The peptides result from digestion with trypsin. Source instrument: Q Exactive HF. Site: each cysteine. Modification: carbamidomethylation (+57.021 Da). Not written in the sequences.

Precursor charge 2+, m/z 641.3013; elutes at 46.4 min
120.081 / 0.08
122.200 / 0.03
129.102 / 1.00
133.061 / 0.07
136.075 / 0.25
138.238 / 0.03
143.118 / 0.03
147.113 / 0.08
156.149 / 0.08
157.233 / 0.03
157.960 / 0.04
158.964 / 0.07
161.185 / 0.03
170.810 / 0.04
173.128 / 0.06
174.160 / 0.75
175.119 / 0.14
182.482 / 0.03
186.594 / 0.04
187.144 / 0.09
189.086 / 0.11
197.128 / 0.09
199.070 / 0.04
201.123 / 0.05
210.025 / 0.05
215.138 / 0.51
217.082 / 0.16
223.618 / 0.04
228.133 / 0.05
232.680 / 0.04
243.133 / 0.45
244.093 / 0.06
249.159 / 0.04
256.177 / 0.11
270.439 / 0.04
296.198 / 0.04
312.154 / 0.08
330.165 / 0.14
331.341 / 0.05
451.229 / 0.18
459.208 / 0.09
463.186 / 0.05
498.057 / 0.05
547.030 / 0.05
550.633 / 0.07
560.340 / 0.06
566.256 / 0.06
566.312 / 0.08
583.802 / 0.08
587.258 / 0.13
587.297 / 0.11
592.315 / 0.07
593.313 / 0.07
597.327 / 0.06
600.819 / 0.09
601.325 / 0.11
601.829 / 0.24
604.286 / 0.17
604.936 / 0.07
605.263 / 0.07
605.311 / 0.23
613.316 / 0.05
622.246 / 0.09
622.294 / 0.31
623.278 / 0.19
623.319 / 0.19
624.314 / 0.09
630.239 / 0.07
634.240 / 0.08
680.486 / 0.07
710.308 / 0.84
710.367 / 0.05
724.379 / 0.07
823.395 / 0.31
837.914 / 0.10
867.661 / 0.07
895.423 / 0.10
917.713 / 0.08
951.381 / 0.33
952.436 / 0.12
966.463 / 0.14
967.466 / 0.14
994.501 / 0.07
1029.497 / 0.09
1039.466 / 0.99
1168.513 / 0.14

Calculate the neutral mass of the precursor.
1280.588 Da, the result of (m/z minus 1.00728) times 2.

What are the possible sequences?
LESEISGDFER
Match probability: 90%
Lower-ranked matches: LESELSGDFER, probability 10%
Leucine and isoleucine cannot be told apart here.

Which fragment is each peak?
immonium F = 120.08, y1 = 175.12, a2 = 215.14, b2 = 243.13, b3-H2O = 312.15, b3 = 330.17, y3 = 451.23, b4 = 459.21, y4 = 566.26, y5-H2O = 605.26, y5 = 623.28, y6 = 710.31, y7 = 823.40, y8 = 952.44, y9 = 1039.47, y10 = 1168.51

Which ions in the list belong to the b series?
b2, b3 and b4.